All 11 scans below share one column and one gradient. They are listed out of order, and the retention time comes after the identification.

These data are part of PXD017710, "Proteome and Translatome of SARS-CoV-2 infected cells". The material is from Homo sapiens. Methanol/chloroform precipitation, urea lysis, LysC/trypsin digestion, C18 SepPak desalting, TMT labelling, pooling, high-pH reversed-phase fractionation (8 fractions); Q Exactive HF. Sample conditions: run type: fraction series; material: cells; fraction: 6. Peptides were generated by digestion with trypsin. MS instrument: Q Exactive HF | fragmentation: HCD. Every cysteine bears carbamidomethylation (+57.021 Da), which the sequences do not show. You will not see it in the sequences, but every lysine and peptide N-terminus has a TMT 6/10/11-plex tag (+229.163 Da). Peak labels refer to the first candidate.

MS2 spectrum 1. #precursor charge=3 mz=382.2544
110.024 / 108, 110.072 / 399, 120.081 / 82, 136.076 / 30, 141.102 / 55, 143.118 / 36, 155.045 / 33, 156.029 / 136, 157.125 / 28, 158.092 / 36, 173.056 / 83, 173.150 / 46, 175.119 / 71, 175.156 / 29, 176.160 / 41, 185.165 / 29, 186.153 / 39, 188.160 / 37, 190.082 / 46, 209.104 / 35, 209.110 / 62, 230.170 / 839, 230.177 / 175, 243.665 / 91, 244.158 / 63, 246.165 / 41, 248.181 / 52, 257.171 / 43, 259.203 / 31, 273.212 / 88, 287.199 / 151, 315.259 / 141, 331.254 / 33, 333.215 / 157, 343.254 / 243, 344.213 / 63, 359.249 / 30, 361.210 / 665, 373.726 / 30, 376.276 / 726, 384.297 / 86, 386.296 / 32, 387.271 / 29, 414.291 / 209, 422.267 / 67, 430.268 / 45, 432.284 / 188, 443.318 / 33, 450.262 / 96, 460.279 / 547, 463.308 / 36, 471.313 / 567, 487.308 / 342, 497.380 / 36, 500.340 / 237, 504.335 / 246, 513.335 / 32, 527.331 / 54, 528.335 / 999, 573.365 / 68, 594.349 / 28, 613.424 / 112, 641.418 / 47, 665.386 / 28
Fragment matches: 528.335: b4, 230.170: whole tag, 376.276: y1, 471.313: b3, 487.308: y2-NH3, 504.335: y2, 343.254: b1, 500.340: a4, 414.291: b2, 315.259: a1, 613.424: a5, 244.158: y2-NH3 2+, 641.418: b5, 443.318: a3, 386.296: a2, 359.249: y1-NH3
Sequences that fit:
1. LAGGLQK	0.99
Retention time: 49.0 min

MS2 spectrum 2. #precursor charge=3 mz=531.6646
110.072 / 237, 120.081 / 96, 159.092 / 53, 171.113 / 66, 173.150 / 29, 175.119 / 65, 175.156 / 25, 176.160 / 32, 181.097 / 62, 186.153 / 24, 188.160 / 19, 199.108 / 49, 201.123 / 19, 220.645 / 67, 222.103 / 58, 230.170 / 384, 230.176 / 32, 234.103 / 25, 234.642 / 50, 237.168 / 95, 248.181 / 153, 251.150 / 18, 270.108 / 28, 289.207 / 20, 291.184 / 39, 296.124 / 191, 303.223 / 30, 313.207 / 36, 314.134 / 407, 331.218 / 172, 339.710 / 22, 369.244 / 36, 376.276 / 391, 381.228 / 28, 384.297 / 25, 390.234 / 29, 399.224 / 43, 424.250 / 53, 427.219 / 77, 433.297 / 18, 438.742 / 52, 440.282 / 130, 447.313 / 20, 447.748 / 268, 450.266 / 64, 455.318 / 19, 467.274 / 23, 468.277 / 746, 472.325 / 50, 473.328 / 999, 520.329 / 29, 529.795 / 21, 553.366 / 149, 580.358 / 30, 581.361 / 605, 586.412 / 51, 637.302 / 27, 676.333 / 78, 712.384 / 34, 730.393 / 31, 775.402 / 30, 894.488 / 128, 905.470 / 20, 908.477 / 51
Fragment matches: 473.328: y2, 468.277: b2, 581.361: b3, 314.134: int. PTD, 376.276: y1, 230.170: whole tag, 447.748: b6 2+, 110.072: imm. H, 296.124: int. PTD-H2O, 331.218: b1, 553.366: a3, 440.282: a2, 894.488: b6, 237.168: y2 2+, 427.219: int. LPTD, 171.113: int. PT-CO, 450.266: b2-H2O, 181.097: int. PT-H2O, 438.742: b6-H2O 2+, 586.412: y3, 234.642: b2 2+, 199.108: int. PT, 291.184: b3 2+, 303.223: a1, 390.234: b5 2+, 381.228: b5-H2O 2+, 339.710: b4 2+, 455.318: y2-H2O, 251.150: int. HL
Sequences that fit:
1. THLPTDLLPK	0.99
Retention time: 77.1 min

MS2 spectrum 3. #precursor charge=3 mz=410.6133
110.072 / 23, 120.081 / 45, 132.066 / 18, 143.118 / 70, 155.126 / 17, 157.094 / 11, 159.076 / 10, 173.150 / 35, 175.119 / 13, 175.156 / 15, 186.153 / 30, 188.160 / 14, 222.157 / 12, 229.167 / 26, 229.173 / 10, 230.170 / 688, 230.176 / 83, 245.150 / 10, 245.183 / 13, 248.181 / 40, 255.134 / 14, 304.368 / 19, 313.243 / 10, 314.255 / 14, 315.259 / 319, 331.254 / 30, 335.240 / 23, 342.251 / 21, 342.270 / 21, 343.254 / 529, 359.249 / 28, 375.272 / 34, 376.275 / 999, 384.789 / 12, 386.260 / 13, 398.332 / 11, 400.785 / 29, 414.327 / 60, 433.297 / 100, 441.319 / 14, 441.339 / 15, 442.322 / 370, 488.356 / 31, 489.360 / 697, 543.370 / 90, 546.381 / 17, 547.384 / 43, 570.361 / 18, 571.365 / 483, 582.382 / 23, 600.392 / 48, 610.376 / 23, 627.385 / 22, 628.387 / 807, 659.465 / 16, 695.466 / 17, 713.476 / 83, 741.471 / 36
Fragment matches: 376.275: y1, 628.387: b4, 489.360: y2, 230.170: whole tag, 343.254: b1, 571.365: b3, 442.322: b2, 315.259: a1, 543.370: a3, 713.476: a5, 414.327: a2, 600.392: a4, 741.471: b5, 359.249: y1-NH3, 610.376: b4-H2O, 659.465: y4, 245.183: y2 2+
Sequences that fit:
1. IVEGILK	0.95
Retention time: 85.9 min

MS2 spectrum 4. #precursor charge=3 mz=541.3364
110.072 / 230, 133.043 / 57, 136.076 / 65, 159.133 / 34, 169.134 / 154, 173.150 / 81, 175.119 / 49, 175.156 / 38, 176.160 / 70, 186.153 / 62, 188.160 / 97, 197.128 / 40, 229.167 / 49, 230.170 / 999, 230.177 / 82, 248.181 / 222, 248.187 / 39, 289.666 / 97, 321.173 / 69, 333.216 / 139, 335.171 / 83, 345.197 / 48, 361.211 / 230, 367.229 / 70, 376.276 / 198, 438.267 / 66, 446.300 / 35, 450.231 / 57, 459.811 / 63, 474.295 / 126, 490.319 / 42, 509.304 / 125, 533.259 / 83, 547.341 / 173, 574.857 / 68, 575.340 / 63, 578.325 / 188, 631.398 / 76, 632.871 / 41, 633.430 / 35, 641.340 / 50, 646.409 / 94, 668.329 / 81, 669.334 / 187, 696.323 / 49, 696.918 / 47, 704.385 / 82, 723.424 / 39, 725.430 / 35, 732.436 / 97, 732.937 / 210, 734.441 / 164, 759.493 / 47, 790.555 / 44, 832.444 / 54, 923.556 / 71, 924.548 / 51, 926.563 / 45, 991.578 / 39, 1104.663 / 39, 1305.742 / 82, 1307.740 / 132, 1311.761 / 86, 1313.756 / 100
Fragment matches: 230.170: whole tag, 361.211: b1, 376.276: y1, 333.216: a1, 474.295: b2, 704.385: b4, 631.398: y7 2+, 574.857: y6 2+, 575.340: b3, 459.811: y4 2+, 832.444: b5, 790.555: y3, 446.300: a2
Sequences that fit:
1. MLTEQGKK	0.99
Likely also present: HAACPVLVGNK/3 at m/z 541.99, with 438.267: b2, 490.319: y2, 509.304: b3, 547.341: y3, 646.409: y4, 669.334: b4, 759.493: y5
Retention time: 35.6 min

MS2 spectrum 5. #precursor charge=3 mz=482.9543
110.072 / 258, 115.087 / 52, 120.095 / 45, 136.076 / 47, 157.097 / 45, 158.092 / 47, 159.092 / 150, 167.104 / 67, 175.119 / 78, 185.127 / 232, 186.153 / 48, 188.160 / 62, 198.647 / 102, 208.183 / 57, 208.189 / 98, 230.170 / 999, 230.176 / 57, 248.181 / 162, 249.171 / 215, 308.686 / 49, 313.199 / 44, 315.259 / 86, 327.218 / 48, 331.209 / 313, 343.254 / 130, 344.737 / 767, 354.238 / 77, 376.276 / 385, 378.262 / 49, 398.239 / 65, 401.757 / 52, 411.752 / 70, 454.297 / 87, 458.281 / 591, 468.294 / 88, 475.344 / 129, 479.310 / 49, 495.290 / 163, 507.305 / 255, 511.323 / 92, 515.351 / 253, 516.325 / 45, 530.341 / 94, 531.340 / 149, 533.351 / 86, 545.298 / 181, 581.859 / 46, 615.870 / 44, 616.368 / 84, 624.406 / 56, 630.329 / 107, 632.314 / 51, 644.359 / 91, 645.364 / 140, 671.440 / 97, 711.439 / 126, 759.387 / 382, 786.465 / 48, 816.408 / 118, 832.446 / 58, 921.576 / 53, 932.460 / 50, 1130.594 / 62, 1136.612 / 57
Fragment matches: 230.170: whole tag, 344.737: y4 2+, 458.281: b2, 376.276: y1, 759.387: b4, 515.351: y2-NH3, 495.290: y6 2+, 159.092: imm. W, 343.254: b1, 816.408: b5, 671.440: y4-NH3, 644.359: b3, 315.259: a1, 616.368: a3, 786.465: y5-NH3, 313.199: int. GVR
Sequences that fit:
1. LDWDGVRK	0.99
Retention time: 61.5 min

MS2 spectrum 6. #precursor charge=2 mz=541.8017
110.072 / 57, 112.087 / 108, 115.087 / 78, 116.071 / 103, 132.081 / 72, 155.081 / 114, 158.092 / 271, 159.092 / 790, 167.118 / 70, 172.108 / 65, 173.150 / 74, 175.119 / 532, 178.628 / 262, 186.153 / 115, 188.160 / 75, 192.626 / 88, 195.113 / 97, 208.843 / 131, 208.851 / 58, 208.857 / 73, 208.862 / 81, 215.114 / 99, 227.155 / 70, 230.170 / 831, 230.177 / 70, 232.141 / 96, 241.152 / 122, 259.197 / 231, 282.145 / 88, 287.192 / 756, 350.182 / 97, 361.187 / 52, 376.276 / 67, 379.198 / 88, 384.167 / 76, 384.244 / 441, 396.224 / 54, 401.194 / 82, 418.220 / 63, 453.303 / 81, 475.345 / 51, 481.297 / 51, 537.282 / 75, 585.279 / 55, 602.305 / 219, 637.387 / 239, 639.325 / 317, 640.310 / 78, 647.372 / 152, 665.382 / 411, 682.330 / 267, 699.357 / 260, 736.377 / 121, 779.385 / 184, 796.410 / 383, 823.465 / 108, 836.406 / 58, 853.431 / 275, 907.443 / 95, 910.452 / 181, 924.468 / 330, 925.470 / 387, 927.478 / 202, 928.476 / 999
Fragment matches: 230.170: whole tag, 159.092: imm. W, 287.192: b1, 175.119: y1, 384.244: b2, 665.382: b5, 796.410: y7, 158.092: y1-NH3, 682.330: y6-NH3, 699.357: y6, 637.387: a5, 259.197: a1, 602.305: y5, 779.385: y7-NH3, 647.372: b5-H2O, 112.087: imm. R-NH3, 215.114: y2-NH3, 350.182: y6 2+, 195.113: int. PP, 232.141: y2, 379.198: int. PPPS, 282.145: int. PPS, 401.194: y3-NH3, 453.303: a3, 167.118: int. PP-CO, 418.220: y3, 585.279: y5-NH3, 481.297: b3
Sequences that fit:
1. GPPPSWGR	0.99
Retention time: 30.2 min

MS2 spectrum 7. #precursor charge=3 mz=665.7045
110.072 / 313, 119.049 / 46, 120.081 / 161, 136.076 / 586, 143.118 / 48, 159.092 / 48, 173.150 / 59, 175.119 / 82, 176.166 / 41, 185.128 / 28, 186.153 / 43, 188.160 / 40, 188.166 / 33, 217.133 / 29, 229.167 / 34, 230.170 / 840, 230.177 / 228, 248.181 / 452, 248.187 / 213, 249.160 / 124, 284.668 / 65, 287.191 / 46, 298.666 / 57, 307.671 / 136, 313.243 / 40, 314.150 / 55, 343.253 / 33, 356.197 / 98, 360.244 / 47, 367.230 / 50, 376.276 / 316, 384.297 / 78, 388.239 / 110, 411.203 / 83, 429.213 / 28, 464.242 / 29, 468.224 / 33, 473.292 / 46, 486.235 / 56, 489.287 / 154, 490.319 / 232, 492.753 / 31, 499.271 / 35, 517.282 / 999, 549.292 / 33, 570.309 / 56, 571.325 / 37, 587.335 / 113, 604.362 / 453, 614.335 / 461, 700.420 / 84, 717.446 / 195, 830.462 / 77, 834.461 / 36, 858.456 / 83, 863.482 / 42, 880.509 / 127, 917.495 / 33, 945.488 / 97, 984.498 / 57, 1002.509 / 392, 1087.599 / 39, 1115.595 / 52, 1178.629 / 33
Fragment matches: 517.282: b3, 230.170: whole tag, 136.076: imm. Y, 614.335: b4, 604.362: y3, 1002.509: b8, 376.276: y1, 490.319: y2, 717.446: y4, 120.081: imm. F, 489.287: a3, 880.509: y5, 587.335: y3-NH3, 388.239: b2, 945.488: b7, 700.420: y4-NH3, 858.456: b6, 830.462: a6, 984.498: b8-H2O, 570.309: y13 3+, 486.235: int. PPFSG, 1115.595: b9, 360.244: a2, 473.292: y2-NH3, 287.191: b1, 863.482: y5-NH3, 1087.599: a9, 499.271: b3-H2O, 917.495: a7, 429.213: int. PPFS
Sequences that fit:
1. GTEPPFSGIYLNNK	0.99
Retention time: 92.5 min

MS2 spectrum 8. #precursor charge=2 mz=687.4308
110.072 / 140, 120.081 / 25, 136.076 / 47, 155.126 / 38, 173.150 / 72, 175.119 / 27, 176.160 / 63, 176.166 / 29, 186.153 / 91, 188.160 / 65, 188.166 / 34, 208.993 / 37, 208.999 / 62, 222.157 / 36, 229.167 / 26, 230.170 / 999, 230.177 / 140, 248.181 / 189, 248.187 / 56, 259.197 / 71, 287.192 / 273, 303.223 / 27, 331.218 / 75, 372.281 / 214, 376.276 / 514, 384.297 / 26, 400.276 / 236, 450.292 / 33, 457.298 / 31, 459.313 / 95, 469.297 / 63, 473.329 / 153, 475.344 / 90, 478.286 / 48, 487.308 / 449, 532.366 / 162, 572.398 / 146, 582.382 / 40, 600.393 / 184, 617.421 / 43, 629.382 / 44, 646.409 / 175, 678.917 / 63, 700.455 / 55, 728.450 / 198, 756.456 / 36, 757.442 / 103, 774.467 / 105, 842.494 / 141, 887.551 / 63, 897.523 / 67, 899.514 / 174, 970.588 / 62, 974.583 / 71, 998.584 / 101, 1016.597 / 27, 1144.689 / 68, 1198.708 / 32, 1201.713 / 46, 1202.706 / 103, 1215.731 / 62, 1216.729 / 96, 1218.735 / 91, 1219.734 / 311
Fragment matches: 230.170: whole tag, 376.276: y1, 487.308: b3, 287.192: b1, 400.276: b2, 372.281: a2, 728.450: b5, 600.393: b4, 646.409: y4, 899.514: b7, 532.366: y3, 572.398: a4, 842.494: b6, 774.467: y5, 757.442: y5-NH3, 998.584: b8, 459.313: a3, 475.344: y2, 974.583: y7, 259.197: a1, 469.297: b3-H2O, 678.917: precursor-NH3 2+, 887.551: y6, 970.588: a8, 700.455: a5, 629.382: y4-NH3, 582.382: b4-H2O
Sequences that fit:
1. GLSIQNGVK	0.99
Retention time: 54.2 min

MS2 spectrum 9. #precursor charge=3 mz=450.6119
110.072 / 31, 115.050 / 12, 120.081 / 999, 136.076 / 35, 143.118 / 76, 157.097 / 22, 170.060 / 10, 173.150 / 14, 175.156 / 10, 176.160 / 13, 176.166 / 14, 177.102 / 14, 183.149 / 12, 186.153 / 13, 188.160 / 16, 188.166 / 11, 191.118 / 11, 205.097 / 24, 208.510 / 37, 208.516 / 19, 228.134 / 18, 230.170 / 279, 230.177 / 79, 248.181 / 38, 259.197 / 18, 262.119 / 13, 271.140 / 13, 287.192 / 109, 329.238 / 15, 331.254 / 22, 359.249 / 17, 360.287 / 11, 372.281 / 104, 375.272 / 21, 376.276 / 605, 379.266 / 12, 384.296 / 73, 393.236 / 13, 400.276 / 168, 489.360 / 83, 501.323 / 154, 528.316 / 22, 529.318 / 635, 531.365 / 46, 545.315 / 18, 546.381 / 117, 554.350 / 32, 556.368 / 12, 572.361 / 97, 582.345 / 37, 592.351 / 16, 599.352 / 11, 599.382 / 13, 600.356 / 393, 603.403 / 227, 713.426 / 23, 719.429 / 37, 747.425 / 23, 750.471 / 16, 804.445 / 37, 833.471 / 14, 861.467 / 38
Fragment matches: 120.081: imm. F, 529.318: b3, 376.276: y1, 600.356: b4, 230.170: whole tag, 603.403: y4, 400.276: b2, 501.323: a3, 546.381: y3, 287.192: b1, 372.281: a2, 572.361: a4, 489.360: y2, 861.467: b7, 719.429: a5, 582.345: b4-H2O, 804.445: b6, 205.097: int. FG, 747.425: b5, 228.134: int. GGL, 259.197: a1, 359.249: y1-NH3, 750.471: y5, 833.471: a7, 177.102: int. FG-CO, 262.119: int. FGG, 115.050: int. GG
Sequences that fit:
1. GLEAFGGLK	0.99
Retention time: 85.1 min

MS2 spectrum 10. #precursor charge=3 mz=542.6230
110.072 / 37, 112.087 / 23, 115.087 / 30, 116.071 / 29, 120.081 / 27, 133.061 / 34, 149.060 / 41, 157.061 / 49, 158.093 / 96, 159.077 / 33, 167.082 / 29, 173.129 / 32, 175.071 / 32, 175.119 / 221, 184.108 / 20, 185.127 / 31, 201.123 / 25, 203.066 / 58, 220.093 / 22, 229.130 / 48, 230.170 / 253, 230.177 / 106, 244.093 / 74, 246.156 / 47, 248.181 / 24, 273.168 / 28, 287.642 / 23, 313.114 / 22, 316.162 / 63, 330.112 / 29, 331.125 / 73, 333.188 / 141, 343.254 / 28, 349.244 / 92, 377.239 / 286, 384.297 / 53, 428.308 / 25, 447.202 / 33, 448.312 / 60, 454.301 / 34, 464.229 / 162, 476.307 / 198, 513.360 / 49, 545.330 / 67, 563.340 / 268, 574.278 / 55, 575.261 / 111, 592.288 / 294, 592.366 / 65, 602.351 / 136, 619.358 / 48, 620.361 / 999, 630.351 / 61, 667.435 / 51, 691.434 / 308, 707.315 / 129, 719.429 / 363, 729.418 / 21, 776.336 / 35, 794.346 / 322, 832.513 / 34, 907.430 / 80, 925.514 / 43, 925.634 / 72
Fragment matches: 620.361: b4, 719.429: b5, 794.346: y7, 691.434: a5, 592.288: y5, 377.239: b1, 563.340: b3, 230.170: whole tag, 175.119: y1, 476.307: b2, 464.229: y4, 333.188: y3, 602.351: b4-H2O, 707.315: y6, 575.261: y5-NH3, 158.093: y1-NH3, 349.244: a1, 907.430: y8, 244.093: int. DQ, 331.125: int. SDQ, 545.330: b3-H2O, 592.366: a4, 316.162: y3-NH3, 448.312: a2, 203.066: int. SD, 574.278: y5-H2O, 229.130: y2-NH3, 246.156: y2, 776.336: y7-H2O, 832.513: b6, 159.077: int. SA, 447.202: y4-NH3, 175.071: int. SD-CO, 173.129: int. LS-CO, 120.081: imm. F, 201.123: int. LS, 287.642: y5-H2O 2+, 112.087: imm. R-NH3, 313.114: int. SDQ-H2O
Sequences that fit:
1. FVSGVLSDQMSAR	0.99
Retention time: 81.6 min

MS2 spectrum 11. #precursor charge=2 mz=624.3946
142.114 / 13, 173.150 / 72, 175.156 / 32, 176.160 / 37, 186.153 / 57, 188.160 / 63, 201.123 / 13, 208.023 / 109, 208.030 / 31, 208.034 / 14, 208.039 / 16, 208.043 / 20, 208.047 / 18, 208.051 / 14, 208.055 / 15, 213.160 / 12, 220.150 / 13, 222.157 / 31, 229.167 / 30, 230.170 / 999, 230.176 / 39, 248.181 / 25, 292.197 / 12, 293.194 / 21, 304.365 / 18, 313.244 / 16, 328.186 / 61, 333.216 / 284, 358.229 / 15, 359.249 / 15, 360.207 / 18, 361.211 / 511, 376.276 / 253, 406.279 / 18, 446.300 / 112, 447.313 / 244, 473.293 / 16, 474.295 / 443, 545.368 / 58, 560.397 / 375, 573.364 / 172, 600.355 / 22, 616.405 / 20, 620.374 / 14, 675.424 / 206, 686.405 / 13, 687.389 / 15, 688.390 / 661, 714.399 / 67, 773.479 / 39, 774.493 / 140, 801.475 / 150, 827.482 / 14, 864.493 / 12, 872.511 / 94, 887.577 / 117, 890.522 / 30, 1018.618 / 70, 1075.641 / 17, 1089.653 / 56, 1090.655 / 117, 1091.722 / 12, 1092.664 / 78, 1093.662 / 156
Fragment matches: 230.170: whole tag, 688.390: b4, 361.211: b1, 474.295: b2, 560.397: y3, 333.216: a1, 376.276: y1, 447.313: y2, 675.424: y4, 573.364: b3, 801.475: b5, 774.493: y5, 887.577: y6, 446.300: a2, 872.511: b6, 328.186: int. LVD, 545.368: a3, 773.479: a5, 359.249: y1-NH3, 213.160: int. LV
Sequences that fit:
1. MLVDLAK	0.99
Retention time: 88.2 min